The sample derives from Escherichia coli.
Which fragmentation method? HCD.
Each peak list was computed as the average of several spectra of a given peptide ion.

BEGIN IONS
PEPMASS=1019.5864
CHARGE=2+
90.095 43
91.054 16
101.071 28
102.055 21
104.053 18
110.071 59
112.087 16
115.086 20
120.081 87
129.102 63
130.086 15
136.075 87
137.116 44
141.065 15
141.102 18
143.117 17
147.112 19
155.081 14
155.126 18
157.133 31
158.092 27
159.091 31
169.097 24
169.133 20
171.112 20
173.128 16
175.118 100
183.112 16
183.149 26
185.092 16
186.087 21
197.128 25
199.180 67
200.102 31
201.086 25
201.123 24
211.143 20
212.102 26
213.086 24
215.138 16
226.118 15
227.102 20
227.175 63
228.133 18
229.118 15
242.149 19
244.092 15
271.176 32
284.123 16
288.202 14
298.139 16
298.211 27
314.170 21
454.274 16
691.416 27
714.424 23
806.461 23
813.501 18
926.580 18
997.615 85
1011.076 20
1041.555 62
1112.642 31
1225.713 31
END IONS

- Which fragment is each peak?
  immonium E 102.06
immonium R-NH3 112.09
y1-NH3 158.09
y1 175.12
a2 199.18
internal AAG 200.10
b2 227.18
internal AGI 242.15
y2-NH3 271.18
y2 288.20
b3 298.21
internal LAE 314.17
y13^2 691.42
y7 714.42
y15^2 806.46
y9 926.58
y10 997.62
precursor-NH3^2 1011.08
b9 1041.56
y11 1112.64

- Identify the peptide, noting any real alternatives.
  LLAETERLDALVNAAGILR (99%)